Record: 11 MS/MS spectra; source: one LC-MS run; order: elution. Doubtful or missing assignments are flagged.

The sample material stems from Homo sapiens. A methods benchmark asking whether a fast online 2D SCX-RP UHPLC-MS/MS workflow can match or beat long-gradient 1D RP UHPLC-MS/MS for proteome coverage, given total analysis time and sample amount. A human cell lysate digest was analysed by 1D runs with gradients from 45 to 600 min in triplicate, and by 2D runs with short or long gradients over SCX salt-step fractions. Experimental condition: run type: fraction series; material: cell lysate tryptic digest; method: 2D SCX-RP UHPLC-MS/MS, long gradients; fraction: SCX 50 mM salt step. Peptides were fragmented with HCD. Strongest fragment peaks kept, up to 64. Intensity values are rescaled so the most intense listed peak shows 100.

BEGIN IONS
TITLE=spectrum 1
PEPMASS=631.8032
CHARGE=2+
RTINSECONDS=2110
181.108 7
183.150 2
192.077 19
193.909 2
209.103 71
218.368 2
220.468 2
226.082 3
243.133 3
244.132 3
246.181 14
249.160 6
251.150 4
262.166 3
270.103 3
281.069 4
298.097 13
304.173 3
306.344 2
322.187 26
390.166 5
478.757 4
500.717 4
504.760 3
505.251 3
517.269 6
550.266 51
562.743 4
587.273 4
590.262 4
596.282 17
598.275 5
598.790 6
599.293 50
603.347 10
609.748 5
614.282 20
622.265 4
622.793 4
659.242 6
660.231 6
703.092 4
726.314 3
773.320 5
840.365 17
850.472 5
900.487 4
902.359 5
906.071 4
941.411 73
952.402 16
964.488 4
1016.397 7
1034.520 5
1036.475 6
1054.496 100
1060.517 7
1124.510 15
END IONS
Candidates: {"AHLTNQYMQ[Deamidated]R": "90%", "AHLTNQ[Deamidated]YMQR": "10%"}
Share of listed intensity explained: 47% | Order not fixed by the main ion series: N5-R10
Peak labels (best match): 181.11 -> a2, 209.10 -> b2, 251.15 -> int HL, 304.17 -> b3-H2O, 322.19 -> b3, 587.27 -> y9-H2O++, 596.28 -> y9++, 622.79 -> precursor-H2O++, 840.37 -> y6, 941.41 -> y7, 1054.50 -> y8

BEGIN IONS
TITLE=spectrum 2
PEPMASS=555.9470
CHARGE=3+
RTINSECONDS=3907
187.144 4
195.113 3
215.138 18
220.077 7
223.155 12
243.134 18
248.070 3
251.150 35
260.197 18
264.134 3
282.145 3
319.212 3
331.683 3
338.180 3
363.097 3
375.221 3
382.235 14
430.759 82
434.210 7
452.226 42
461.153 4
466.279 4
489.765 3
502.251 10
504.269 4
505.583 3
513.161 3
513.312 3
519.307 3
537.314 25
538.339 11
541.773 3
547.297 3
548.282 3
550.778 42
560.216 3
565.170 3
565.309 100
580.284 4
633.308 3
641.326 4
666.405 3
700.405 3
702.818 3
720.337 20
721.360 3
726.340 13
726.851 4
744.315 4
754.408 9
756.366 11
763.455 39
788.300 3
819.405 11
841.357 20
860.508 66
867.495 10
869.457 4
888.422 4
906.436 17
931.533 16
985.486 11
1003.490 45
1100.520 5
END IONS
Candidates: {"HLSNIPPSVSEEDLK at M+1": "90%"}
Share of listed intensity explained: 51% | Order not fixed by the main ion series: H1-L2, L14-K15
Peak labels: 195.11 -> int PP, 223.16 -> a2, 251.15 -> b2, 260.20 -> y2, 264.13 -> int PPS-H2O, 282.15 -> int PPS, 331.68 -> b6++, 338.18 -> b3, 375.22 -> y3, 434.21 -> b4-H2O, 452.23 -> b4, 461.15 -> int SEED, 502.25 -> y9++, 504.27 -> y4, 537.31 -> a5, 541.77 -> y10-H2O++, 547.30 -> b5-H2O, 548.28 -> b5-NH3, 550.78 -> y10++, 565.31 -> b5, 633.31 -> y5, 720.34 -> y6, 819.41 -> y7, 888.42 -> y8-H2O, 906.44 -> y8, 985.49 -> y9-H2O, 1003.49 -> y9

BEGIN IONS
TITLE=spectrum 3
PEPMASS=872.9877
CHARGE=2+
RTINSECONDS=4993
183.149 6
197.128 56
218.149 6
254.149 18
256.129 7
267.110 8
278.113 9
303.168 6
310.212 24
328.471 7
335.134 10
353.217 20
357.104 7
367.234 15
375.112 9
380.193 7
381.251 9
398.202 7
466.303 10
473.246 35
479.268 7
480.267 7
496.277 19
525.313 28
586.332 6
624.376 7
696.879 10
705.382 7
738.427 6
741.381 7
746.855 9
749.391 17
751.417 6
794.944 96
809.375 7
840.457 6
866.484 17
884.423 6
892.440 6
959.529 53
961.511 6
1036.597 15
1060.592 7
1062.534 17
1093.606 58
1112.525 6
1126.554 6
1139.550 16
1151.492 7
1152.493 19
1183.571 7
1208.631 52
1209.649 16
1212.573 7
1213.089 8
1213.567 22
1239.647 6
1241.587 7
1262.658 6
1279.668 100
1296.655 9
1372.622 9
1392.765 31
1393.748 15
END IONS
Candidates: {"GVPVIADGGIQNVGHIAK": "99%"}
Share of listed intensity explained: 56% | Order not fixed by the main ion series: G1-V2, G9-I10, G14-I16, A17-K18
Peak labels: 197.13 -> int VP, 218.15 -> y2, 254.15 -> b3, 310.21 -> int PVI, 353.22 -> b4, 381.25 -> int PVIA, 466.30 -> b5, 496.28 -> int PVIAD, 525.31 -> y5, 624.38 -> y6, 696.88 -> y14++, 738.43 -> y7, 794.94 -> y16++, 866.48 -> y8, 1036.60 -> y10, 1093.61 -> y11, 1208.63 -> y12, 1262.66 -> y13-NH3, 1279.67 -> y13, 1392.77 -> y14

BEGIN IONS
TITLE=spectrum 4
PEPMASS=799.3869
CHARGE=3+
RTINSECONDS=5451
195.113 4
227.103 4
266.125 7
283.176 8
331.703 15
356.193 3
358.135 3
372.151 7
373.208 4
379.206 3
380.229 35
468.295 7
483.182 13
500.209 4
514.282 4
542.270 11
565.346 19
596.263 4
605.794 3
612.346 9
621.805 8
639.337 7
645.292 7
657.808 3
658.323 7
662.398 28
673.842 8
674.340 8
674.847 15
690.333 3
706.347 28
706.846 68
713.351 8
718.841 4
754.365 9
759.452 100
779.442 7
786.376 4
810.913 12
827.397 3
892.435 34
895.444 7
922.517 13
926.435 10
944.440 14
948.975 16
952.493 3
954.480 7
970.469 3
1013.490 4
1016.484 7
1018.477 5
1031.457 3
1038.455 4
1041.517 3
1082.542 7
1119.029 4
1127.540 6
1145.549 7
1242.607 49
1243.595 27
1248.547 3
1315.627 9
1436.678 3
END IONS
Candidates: {"AADNQIYIAGHPAFVN[Deamidated]YSTSQK": "95%"}
Share of listed intensity explained: 28% | Order not fixed by the main ion series: D3-N4, A13-N16, Y17-K22
Peak labels: 266.13 -> int AGH, 356.19 -> int NQI, 358.14 -> int DNQ, 372.15 -> b4, 379.21 -> int IAGH, 483.18 -> b5-NH3, 500.21 -> b5, 596.26 -> b6-NH3, 621.81 -> y11++, 690.33 -> y12++, 713.35 -> y6, 718.84 -> y13++, 754.37 -> y14++, 810.91 -> y15++, 892.44 -> y16++, 948.98 -> y17++, 1119.03 -> y20-NH3++, 1127.54 -> y20++, 1145.55 -> y10, 1242.61 -> y11, 1436.68 -> y13

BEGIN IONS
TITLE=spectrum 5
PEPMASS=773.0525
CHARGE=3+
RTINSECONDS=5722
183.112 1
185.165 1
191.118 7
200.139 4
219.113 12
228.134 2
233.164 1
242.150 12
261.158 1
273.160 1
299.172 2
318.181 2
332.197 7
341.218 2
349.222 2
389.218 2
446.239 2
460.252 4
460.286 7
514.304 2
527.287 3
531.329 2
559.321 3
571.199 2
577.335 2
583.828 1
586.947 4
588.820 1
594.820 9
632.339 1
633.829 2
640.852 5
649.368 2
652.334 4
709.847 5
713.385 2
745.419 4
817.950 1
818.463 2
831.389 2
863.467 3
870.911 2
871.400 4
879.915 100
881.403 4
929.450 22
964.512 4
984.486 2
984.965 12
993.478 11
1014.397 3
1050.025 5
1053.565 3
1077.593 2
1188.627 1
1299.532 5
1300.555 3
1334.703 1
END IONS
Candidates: {"AFIQVPQDDDARTDAVDSVVR": "99%"}
Share of listed intensity explained: 72% | Order not fixed by the main ion series: A1-F2, Q7-D8, A11-D14, A15-D17, S18-R21
Peak labels: 191.12 -> a2, 200.14 -> int QV-CO, 219.11 -> b2, 228.13 -> int QV, 233.16 -> int FI-CO, 242.15 -> int IQ, 261.16 -> int FI, 332.20 -> b3, 341.22 -> int IQV, 389.22 -> int FIQ, 460.25 -> b4, 460.29 -> y4, 531.33 -> a5, 559.32 -> b5, 571.20 -> int PQDDD, 594.82 -> y11++, 652.33 -> y12++, 709.85 -> y13++, 745.42 -> y7, 831.39 -> y15++, 870.91 -> y16-H2O++, 871.40 -> y16-NH3++, 879.92 -> y16++, 984.97 -> y18-NH3++, 993.48 -> y18++, 1050.03 -> y19++, 1188.63 -> y11

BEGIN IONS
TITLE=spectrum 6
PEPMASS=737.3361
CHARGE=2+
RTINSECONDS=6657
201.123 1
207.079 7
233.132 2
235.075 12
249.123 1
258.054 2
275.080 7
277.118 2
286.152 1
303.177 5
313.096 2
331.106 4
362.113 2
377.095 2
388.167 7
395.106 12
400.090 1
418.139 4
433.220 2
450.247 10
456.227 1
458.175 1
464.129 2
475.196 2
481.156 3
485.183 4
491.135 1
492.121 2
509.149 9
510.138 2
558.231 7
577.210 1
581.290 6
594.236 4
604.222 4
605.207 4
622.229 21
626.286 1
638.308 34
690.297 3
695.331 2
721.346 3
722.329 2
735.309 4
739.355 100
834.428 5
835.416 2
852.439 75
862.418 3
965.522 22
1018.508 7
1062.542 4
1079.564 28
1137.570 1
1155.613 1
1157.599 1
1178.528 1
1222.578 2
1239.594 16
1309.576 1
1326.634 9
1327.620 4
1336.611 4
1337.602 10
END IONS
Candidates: {"M[Oxidation]SC[Carbamidomethyl]NLITGMFQR": "99%"}
Share of listed intensity explained: 87% | Order not fixed by the main ion series: Q11-R12
Peak labels: 207.08 -> a2, 235.08 -> b2, 275.08 -> int C[Carbamidomethyl]N, 286.15 -> y2-NH3, 303.18 -> y2, 331.11 -> b3-CH4SO, 362.11 -> int SC[Carbamidomethyl]N, 377.10 -> b3-H2O, 388.17 -> int C[Carbamidomethyl]NL, 395.11 -> b3, 433.22 -> y3-NH3, 450.25 -> y3, 475.20 -> int SC[Carbamidomethyl]NL, 481.16 -> a4, 491.14 -> b4-H2O, 492.12 -> b4-NH3, 509.15 -> b4, 558.23 -> b5-CH4SO, 581.29 -> y4, 594.24 -> a5, 604.22 -> b5-H2O, 605.21 -> b5-NH3, 622.23 -> b5, 638.31 -> y5, 721.35 -> y6-H2O, 722.33 -> y6-NH3, 735.31 -> b6, 739.36 -> y6, 834.43 -> y7-H2O, 835.42 -> y7-NH3, 852.44 -> y7, 965.52 -> y8, 1062.54 -> y9-NH3, 1079.56 -> y9, 1222.58 -> y10-NH3, 1239.59 -> y10, 1326.63 -> y11

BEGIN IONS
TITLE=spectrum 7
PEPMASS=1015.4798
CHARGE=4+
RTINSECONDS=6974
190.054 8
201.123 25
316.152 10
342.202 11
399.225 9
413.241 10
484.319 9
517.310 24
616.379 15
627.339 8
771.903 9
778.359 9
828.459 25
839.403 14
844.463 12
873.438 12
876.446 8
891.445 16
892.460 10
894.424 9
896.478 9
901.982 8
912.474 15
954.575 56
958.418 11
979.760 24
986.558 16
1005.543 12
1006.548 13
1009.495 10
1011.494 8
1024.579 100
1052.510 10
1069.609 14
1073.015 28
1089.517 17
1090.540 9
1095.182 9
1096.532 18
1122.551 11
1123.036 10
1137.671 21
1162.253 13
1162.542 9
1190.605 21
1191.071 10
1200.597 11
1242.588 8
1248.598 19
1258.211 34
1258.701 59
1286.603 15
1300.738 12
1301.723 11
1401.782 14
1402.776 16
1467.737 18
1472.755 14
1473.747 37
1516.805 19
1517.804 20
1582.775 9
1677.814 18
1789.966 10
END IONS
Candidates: {"SLDGSDSIQETMQATIHVPAQHEDGPEDDPQLVGITAR at M+1": "45%", "SLDGSDSIQ[Deamidated]ETMQATIHVPAQHEDGPEDDPQLVGITAR": "25%", "SLDGSDSIQETMQ[Deamidated]ATIHVPAQHEDGPEDDPQLVGITAR": "20%"}
Peak labels (best match): 201.12 -> b2, 316.15 -> b3, 517.31 -> y5, 616.38 -> y6, 954.58 -> y9, 1009.50 -> y28+++, 1052.51 -> y29+++, 1069.61 -> y10, 1073.02 -> y20++, 1122.55 -> y21++, 1191.07 -> y22++, 1286.60 -> y36+++, 1467.74 -> y14, 1582.78 -> y15

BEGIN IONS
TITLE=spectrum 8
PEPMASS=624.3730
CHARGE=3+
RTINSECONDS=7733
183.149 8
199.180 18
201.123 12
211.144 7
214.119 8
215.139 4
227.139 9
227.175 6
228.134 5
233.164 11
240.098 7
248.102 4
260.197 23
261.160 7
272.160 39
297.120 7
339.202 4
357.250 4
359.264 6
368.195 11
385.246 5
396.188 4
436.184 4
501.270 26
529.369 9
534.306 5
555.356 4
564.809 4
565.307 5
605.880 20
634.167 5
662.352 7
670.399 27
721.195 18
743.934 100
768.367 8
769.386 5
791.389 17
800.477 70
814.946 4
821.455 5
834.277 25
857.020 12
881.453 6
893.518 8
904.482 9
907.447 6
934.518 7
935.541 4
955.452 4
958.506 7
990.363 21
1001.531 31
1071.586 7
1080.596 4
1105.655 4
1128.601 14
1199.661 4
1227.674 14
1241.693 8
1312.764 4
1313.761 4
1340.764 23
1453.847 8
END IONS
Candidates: {"SAIIFETPLRVDVAVLK": "99%"}
Share of listed intensity explained: 48% | Order not fixed by the main ion series: S1-A2, P8-D12, V13-A14, L16-K17
Peak labels: 183.15 -> int PL-CO, 199.18 -> int II-CO, 211.14 -> int PL, 227.18 -> int II, 233.16 -> int IF-CO, 260.20 -> y2, 261.16 -> int IF, 272.16 -> b3, 357.25 -> a4, 359.26 -> y3, 385.25 -> b4, 529.37 -> y5, 555.36 -> y10++, 605.88 -> y11++, 670.40 -> y12++, 743.93 -> y13++, 800.48 -> y14++, 857.02 -> y15++

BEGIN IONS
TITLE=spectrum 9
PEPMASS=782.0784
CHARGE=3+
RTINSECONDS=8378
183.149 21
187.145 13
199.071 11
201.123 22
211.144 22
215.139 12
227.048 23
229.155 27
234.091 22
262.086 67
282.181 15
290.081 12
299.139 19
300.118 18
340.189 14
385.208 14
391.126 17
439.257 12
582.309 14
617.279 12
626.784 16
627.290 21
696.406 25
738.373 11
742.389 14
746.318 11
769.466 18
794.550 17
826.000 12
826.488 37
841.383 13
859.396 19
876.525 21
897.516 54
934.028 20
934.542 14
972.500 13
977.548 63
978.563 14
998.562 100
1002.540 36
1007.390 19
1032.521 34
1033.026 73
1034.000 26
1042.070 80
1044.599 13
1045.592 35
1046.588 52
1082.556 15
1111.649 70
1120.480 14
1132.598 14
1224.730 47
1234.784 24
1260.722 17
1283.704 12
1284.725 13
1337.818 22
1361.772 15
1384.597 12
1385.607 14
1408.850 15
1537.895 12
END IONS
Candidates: {"TC[Carbamidomethyl]ESDTLEALLLTASERPKPL": "99%"}
Share of listed intensity explained: 49% | Order not fixed by the main ion series: T1-C2, S15-K19, P20-L21
Peak labels: 187.15 -> int TL-CO, 211.14 -> y2-H2O, 215.14 -> int TL, 229.16 -> y2, 234.09 -> a2, 262.09 -> b2, 290.08 -> int C[Carbamidomethyl]E, 391.13 -> b3, 826.00 -> y15++, 826.49 -> y7, 876.53 -> y16++, 897.52 -> y8, 934.03 -> y17++, 977.55 -> y18++, 998.56 -> y9, 1007.39 -> b9, 1042.07 -> y19++, 1111.65 -> y10, 1120.48 -> b10, 1224.73 -> y11, 1337.82 -> y12, 1408.85 -> y13, 1537.90 -> y14

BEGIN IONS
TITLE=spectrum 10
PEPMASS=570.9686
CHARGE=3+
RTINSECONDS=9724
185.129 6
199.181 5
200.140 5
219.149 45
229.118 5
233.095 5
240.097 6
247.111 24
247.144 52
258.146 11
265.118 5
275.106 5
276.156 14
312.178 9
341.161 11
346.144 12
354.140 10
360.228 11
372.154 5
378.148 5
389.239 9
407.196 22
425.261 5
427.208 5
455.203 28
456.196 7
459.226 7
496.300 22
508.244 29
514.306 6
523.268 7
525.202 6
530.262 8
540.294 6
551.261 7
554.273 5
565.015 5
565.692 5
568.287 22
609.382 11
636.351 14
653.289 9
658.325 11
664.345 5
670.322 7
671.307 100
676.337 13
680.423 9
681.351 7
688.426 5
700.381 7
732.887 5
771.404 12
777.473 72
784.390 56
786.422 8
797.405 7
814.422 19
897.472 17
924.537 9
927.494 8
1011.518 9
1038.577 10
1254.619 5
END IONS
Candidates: {"VFLPGWNLIYTMQ[Deamidated]K": "99%"}
Share of listed intensity explained: 57% | Order not fixed by the main ion series: V1-F2, Q13-K14
Peak labels: 219.15 -> a2, 233.10 -> int TM, 247.14 -> b2, 258.15 -> y2-H2O, 265.12 -> int YT, 276.16 -> y2, 341.16 -> int PGW, 360.23 -> b3, 407.20 -> y3, 455.20 -> int PGWN, 508.24 -> y4, 514.31 -> b5, 525.20 -> int YTMQ[Deamidated], 568.29 -> int PGWNL, 653.29 -> y5-H2O, 671.31 -> y5, 676.34 -> y11++, 700.38 -> b6, 732.89 -> y12++, 784.39 -> y6, 797.41 -> b7-NH3, 814.42 -> b7, 897.47 -> y7, 1011.52 -> y8, 1254.62 -> y10

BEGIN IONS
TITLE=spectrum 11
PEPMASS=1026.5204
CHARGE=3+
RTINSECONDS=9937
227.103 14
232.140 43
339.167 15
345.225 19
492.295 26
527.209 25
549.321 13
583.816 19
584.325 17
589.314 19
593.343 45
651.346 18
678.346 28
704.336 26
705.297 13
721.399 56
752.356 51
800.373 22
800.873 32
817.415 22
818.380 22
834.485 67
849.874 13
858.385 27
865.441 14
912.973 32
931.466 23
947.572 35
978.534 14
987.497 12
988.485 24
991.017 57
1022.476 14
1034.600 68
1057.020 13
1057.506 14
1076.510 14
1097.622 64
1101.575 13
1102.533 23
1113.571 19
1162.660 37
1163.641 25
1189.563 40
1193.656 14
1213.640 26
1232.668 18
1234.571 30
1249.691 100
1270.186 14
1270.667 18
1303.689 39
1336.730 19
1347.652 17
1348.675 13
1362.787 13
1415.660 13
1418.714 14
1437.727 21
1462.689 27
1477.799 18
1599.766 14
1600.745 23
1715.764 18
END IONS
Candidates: {"GFGSQLLHFDSPENADISQSLLQTFIGR": "99%"}
Share of listed intensity explained: 48% | Order not fixed by the main ion series: G1-F9, P12-E13, N14-A15, G27-R28
Peak labels: 227.10 -> int PE, 232.14 -> y2, 345.23 -> y3, 492.30 -> y4, 527.21 -> int PENAD, 593.34 -> y5, 721.40 -> y6, 800.87 -> b15++, 834.49 -> y7, 849.87 -> b16-NH3++, 858.39 -> b16++, 947.57 -> y8, 987.50 -> b9, 1022.48 -> b19++, 1034.60 -> y9, 1102.53 -> b10, 1162.66 -> y10, 1189.56 -> b11, 1232.67 -> y11-NH3, 1249.69 -> y11, 1362.79 -> y12, 1415.66 -> b13, 1477.80 -> y13, 1600.75 -> b15, 1715.76 -> b16